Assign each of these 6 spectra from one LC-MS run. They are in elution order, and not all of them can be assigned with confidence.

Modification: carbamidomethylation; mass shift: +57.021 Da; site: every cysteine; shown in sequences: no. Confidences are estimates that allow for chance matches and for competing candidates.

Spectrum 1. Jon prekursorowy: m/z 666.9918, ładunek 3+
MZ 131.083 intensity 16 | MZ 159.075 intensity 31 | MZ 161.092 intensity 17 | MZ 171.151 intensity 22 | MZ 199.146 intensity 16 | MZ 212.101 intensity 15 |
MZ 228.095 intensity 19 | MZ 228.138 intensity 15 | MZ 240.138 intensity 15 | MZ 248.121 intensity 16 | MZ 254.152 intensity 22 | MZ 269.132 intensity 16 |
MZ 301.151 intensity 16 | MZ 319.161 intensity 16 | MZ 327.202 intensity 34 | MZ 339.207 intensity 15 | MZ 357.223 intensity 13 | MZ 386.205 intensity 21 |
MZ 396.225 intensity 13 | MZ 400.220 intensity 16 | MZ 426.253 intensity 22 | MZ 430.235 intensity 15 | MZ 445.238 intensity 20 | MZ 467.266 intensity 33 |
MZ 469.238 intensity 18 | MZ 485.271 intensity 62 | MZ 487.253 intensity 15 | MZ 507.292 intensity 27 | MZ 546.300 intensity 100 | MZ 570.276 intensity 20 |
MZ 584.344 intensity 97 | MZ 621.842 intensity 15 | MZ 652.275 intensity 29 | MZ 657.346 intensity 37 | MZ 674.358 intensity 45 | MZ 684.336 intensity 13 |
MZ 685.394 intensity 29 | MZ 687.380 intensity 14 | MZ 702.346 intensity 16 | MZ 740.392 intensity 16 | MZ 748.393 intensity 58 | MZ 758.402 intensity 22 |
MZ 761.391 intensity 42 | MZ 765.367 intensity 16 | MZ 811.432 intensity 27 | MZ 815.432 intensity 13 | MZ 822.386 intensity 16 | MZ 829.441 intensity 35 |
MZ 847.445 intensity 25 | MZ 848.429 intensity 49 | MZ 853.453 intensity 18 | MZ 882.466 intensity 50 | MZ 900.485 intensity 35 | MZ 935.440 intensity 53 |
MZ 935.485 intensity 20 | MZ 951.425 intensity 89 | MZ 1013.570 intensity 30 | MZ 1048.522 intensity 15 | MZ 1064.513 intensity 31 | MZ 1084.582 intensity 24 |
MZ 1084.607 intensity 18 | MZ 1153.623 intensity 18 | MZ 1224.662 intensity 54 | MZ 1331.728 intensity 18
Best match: SRS[+79.9663]IQIGEISSSQGGSVAR
Match confidence: 0.55
Also possible: S[+79.9663]RSIQIGEISSSQGGSVAR [0.45]
The peaks do not settle the modification site.
Precursor neutral mass: 1997.954 Da
Peak assignments for the leading candidate: y6 546.30, b8 951.43, y10 935.44, y9 848.43, y7 674.36, y8 761.39, y17-H3PO4++ 829.44, b9 1064.51, b5 652.28, b4-H3PO4 426.25, b8-H3PO4 853.45, internal GGSV 301.15, b6 765.37, b7 822.39, y11 1048.52

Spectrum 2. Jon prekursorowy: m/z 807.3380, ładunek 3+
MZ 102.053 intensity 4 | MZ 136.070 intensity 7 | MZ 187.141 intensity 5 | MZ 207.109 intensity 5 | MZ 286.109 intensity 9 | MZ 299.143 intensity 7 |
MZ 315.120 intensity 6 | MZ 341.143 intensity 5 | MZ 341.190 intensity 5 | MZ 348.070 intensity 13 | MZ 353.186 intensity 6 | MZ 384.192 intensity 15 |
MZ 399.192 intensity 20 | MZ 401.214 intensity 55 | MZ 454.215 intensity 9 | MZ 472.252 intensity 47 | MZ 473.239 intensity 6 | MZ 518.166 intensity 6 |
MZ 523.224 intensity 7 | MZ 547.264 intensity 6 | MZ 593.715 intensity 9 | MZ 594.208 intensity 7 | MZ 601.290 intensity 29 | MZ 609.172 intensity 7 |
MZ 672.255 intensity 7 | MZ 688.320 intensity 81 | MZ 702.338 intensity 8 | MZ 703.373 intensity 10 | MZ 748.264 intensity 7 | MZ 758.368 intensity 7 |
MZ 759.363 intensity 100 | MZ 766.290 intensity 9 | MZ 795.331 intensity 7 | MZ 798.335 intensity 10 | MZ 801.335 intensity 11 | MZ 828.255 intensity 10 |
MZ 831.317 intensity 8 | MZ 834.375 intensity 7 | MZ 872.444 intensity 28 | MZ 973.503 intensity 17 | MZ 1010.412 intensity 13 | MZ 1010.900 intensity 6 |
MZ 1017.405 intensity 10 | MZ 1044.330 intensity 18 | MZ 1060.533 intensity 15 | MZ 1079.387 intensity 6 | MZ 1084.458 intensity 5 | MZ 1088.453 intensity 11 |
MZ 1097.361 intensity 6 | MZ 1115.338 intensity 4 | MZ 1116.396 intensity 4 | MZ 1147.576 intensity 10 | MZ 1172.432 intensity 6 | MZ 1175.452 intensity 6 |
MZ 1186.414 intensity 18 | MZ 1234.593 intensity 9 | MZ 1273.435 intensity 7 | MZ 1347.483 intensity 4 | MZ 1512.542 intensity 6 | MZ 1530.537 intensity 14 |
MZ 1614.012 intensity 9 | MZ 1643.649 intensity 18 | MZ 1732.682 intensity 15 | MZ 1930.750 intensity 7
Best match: TDS[+79.9663]LTDDTDAASSSTLASEAPER
Match confidence: 0.50
Also possible: T[+79.9663]DSLTDDTDAASSSTLASEAPER [0.35]; TDSLT[+79.9663]DDTDAASSSTLASEAPER [0.10]; TDSLTDDT[+79.9663]DAASSSTLASEAPER [0.05]
The peaks do not settle the modification site.
Precursor neutral mass: 2418.992 Da
Peak assignments for the leading candidate: y7 759.36, y6 688.32, y3 401.21, y4 472.25, y5 601.29, y8 872.44, b4-H3PO4 399.19, b9 1044.33, b11 1186.41, b16-H2O 1643.65, y9 973.50, y3-NH3 384.19, b17 1732.68, y10 1060.53, b15-H2O 1530.54, prec-H2O+++ 801.34, b11-H3PO4 1088.45, y11 1147.58, b10-H3PO4 1017.41, b7 828.26, y12 1234.59, b12 1273.44, b19-H2O 1930.75, b10-H2O 1097.36, b12-H3PO4 1175.45

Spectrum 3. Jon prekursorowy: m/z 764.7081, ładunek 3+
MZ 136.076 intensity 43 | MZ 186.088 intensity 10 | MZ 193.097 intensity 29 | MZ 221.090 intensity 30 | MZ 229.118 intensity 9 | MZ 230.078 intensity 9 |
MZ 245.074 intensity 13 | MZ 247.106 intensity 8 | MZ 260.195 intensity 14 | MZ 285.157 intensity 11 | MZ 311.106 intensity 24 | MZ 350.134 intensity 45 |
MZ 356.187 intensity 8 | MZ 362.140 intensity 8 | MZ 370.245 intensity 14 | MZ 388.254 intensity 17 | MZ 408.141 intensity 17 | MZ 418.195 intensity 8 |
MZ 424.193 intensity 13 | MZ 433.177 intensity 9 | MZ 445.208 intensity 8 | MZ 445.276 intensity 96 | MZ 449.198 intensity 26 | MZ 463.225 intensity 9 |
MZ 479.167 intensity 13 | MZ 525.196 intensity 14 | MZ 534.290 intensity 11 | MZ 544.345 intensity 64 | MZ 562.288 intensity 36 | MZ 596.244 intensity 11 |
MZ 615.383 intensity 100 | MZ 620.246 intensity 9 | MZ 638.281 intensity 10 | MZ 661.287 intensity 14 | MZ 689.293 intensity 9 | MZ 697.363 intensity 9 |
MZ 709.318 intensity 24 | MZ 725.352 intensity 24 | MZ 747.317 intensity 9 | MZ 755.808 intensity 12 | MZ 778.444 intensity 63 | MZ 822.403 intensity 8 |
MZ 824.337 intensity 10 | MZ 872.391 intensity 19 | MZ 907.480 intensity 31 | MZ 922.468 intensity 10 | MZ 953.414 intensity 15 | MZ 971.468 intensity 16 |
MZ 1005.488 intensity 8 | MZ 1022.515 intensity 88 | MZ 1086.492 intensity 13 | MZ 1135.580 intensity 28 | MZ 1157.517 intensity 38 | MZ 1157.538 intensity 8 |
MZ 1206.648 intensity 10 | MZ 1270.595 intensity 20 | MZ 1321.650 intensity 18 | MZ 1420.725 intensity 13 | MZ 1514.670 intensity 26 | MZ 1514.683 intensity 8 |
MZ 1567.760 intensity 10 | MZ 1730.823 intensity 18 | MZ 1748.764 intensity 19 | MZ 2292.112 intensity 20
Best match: GYEVLYM[+15.9949]VDAIDEYAVGQLK
Match confidence: 0.99
Calculated mass: 2291.1032 Da
Intensity explained: 81%
Cleavages seen: 17 of 19
Precursor neutral mass: 2291.102 Da
Peak assignments: y6 615.38, y4 445.28, y9 1022.52, y5 544.35, y7 778.44, b3 350.13, imm(Y) 136.08, b10 1157.52, b5 562.29, y8 907.48, b2 221.09, a2 193.10, y10 1135.58, b4 449.20, b13 1514.67, internal YM[+15.9949] 311.11, b6 725.35, prec 2292.11, b11 1270.60, b15 1748.76, b7 872.39, y12 1321.65, y15 1730.82, internal DEY 408.14, y3 388.25, b8 971.47, y2 260.20, y3-H2O 370.25, y13 1420.73, b9 1086.49, a5 534.29, internal VGQ 285.16, internal GQ 186.09, y16++ 922.47, y11 1206.65, y14 1567.76, internal M[+15.9949]VDA 433.18, internal EV 229.12, internal M[+15.9949]VD 362.14, y9-NH3 1005.49

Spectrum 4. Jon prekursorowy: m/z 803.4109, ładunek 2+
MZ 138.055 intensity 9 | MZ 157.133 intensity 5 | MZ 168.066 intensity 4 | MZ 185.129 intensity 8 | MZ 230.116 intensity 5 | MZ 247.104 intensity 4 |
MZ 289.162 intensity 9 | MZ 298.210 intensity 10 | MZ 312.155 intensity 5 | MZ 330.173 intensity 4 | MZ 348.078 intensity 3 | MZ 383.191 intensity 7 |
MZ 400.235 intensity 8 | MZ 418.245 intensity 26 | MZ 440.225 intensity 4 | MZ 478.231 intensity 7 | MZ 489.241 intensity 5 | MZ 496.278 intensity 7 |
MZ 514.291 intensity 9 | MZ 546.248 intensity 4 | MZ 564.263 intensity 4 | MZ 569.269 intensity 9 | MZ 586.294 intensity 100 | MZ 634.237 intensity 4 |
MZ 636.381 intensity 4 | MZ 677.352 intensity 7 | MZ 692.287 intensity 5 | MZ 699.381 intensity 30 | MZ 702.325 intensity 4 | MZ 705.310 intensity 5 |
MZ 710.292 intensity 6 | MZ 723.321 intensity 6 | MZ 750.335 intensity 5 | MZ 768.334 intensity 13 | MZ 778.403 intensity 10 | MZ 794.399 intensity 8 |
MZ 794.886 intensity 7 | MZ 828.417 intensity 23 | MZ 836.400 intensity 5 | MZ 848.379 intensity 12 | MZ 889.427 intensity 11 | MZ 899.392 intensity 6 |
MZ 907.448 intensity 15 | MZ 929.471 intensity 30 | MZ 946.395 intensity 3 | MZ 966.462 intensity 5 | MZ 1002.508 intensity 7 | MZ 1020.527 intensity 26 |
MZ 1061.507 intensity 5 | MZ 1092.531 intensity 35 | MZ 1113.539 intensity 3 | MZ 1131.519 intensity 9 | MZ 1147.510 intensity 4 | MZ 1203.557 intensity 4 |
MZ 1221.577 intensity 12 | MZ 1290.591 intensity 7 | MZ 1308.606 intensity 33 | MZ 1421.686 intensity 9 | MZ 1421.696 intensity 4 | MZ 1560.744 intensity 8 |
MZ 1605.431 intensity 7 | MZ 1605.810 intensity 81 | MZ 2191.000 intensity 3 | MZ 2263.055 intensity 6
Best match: AILSEYTEIPAENR
Match confidence: 0.99
Calculated mass: 1604.8046 Da
Intensity explained: 69%
Cleavages seen: 10 of 13
Precursor neutral mass: 1604.807 Da
Peak assignments: y5 586.29, prec 1605.81, y9 1092.53, y11 1308.61, y8 929.47, y6 699.38, b9 1020.53, y7 828.42, b8 907.45, y10 1221.58, b8-H2O 889.43, b7 778.40, b3 298.21, y2 289.16, y5-NH3 569.27, b5 514.29, y12 1421.69, b2 185.13, prec-H2O++ 794.40, y11-H2O 1290.59, b5-H2O 496.28, b9-H2O 1002.51, b6 677.35, a2 157.13, y4 489.24, y10-H2O 1203.56

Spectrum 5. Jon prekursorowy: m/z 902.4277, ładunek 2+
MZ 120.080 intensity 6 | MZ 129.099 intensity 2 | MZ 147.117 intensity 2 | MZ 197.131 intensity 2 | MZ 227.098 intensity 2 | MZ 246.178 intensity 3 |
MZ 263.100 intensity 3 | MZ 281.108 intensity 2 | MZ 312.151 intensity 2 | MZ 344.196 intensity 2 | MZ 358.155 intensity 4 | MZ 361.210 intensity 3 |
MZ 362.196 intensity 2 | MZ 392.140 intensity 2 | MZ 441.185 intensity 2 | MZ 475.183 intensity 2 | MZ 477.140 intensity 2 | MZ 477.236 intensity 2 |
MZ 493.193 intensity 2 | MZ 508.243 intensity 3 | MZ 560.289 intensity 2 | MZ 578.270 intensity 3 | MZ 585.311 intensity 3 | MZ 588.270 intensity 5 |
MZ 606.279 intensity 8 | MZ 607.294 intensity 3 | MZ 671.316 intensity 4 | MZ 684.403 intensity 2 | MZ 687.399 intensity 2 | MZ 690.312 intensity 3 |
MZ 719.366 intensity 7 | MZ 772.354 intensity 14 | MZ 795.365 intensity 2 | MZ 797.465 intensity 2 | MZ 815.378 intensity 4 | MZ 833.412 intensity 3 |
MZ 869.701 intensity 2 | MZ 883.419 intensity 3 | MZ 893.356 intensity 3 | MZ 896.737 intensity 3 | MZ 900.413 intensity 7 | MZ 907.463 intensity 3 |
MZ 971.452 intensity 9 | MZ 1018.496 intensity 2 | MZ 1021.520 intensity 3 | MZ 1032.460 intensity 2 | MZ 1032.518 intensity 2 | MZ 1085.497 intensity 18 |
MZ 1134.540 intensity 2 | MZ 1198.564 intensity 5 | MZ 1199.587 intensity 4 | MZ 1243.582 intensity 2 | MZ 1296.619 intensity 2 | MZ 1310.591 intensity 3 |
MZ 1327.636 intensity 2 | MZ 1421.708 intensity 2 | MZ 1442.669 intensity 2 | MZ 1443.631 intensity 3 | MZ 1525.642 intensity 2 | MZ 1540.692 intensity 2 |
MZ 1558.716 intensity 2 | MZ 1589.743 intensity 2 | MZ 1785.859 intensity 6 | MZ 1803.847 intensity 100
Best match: LTFDEINAQTYM[+15.9949]DVK
Match confidence: 0.99
Calculated mass: 1802.8397 Da
Intensity explained: 72%
Cleavages seen: 12 of 14
Precursor neutral mass: 1802.841 Da
Peak assignments: prec 1803.85, y9 1085.50, y6 772.35, y8 971.45, b5 606.28, y7 900.41, b6 719.37, imm(F) 120.08, y10 1198.56, b5-H2O 588.27, b7-H2O 815.38, y5 671.32, b12 1443.63, y4 508.24, b7 833.41, y2 246.18, y3 361.21, y11-NH3 1310.59, b9 1032.52, y13++ 795.37, b13-H2O 1540.69, b2-H2O 197.13, b3-H2O 344.20, b4 477.24, internal TFDE 493.19, b11 1296.62, y11 1327.64, y12 1442.67, y13 1589.74

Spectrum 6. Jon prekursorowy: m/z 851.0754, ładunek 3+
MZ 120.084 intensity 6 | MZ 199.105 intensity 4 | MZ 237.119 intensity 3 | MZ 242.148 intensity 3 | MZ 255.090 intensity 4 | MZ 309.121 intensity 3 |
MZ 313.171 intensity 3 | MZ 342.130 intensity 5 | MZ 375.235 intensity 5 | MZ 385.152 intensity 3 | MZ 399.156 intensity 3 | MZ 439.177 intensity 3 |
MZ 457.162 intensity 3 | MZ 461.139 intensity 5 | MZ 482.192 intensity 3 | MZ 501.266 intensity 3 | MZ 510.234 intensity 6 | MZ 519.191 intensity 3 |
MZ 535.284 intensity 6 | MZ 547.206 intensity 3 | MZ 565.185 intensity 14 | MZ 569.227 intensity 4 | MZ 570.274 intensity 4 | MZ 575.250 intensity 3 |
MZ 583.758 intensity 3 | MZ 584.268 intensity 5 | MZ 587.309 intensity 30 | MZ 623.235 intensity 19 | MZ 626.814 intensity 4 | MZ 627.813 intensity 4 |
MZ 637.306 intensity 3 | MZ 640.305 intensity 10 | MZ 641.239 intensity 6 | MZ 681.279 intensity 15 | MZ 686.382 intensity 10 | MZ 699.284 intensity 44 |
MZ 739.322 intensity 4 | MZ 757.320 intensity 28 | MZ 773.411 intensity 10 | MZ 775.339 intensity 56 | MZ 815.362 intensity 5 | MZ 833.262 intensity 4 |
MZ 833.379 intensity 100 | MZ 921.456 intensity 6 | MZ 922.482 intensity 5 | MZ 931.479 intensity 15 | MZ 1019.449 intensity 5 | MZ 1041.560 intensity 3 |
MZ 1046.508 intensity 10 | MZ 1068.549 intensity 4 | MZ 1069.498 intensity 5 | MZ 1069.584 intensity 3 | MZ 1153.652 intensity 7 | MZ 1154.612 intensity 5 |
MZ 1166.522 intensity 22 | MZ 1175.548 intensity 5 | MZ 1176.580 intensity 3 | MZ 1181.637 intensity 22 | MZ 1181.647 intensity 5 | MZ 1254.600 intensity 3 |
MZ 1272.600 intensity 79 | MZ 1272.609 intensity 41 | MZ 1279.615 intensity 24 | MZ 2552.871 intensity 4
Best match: LPS[+79.9663]RIENEFIPEDGTSVPDSLR
Match confidence: 0.90
Calculated mass: 2550.2003 Da
Intensity explained: 32%
Cleavages seen: 10 of 21
Precursor neutral mass: 2550.204 Da
Peak assignments: y12 1272.61, y5 587.31, b10 1279.62, b9 1166.52, b10-H3PO4 1181.64, y9 931.48, y7 773.41, y6 686.38, y10 1046.51, b10++ 640.31, b8++ 510.23, internal PED 342.13, y11 1175.55, y3 375.24, b8 1019.45, b9-H3PO4 1068.55, y12-H2O 1254.60, b9++ 583.76, b9-NH3++ 575.25, y4-NH3++ 237.12

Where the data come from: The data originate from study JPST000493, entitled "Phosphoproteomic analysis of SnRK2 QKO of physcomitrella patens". Conditions of this sample: organism: Physcomitrella patens. Digestion protease: trypsin. Instrument | TripleTOF 5600.